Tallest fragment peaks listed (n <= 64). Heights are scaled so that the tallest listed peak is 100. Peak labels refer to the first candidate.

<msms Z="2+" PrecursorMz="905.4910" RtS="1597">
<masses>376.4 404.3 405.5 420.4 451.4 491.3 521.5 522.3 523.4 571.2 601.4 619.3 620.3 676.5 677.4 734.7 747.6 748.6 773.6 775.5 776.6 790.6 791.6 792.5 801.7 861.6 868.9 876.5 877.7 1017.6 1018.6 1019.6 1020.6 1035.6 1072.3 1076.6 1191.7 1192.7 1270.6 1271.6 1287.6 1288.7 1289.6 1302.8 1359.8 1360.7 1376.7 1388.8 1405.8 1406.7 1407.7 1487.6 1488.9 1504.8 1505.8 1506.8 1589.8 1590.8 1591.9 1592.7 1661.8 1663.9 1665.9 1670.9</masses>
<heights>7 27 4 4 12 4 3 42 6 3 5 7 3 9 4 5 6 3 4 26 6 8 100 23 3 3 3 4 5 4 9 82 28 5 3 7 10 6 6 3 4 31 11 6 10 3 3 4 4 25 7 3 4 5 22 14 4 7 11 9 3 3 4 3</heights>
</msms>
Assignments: 451.4 (y1 +K[iTRAQ8plex]), 522.3 (y2 +A), 791.6 (y5 +GPD), 1035.6 (y7 +ED), 1191.7 (y9 +GV), 1406.7 (y11 +SQ), 404.3 (b1 +[iTRAQ8plex]-V), 491.3 (b2 +S), 676.5 (b4 +QG), 775.5 (b5 +V), 1019.6 (b7 +ED), 1076.6 (b8 +G), 1288.7 (b10 +PD), 1359.8 (b11 +A), 773.6 (y5-H2O), 1017.6 (y7-H2O), 1018.6 (y7-NH3), 1302.8 (y10-NH3), 1388.8 (y11-H2O), 601.4 (b3-H2O), 376.4 (a1), 747.6 (a5), 405.5 (b1 isotope), 523.4 (y2 isotope), 677.4 (b4 isotope), 776.6 (b5 isotope), 792.5 (y5 isotope), 1020.6 (b7 isotope), 1192.7 (y9 isotope), 1289.6 (b10 isotope), 1360.7 (b11 isotope), 1407.7 (y11 isotope)
Peptide candidates:
  [iTRAQ8plex]-VSQGVEDGPDAK[iTRAQ8plex]: confident, 99%
Elemental formula: C63[13C]14H128N20[15N]2O27 | Monoisotopic mass: 1808.9730 Da | Precursor mass error: -3.0 ppm | Backbone bonds with an ion: 9 of 11 | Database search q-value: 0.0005

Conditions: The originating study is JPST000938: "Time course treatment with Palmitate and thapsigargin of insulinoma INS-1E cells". Sample source (organism): Rattus rattus. Experimental condition: material: INS-1E insulinoma cells; strain: INS-1E. Digestion protease: trypsin. Fragmentation by CID; spectra measured on LTQ Orbitrap Velos. Fragments were measured at unit resolution, so match them within 0.5 m/z.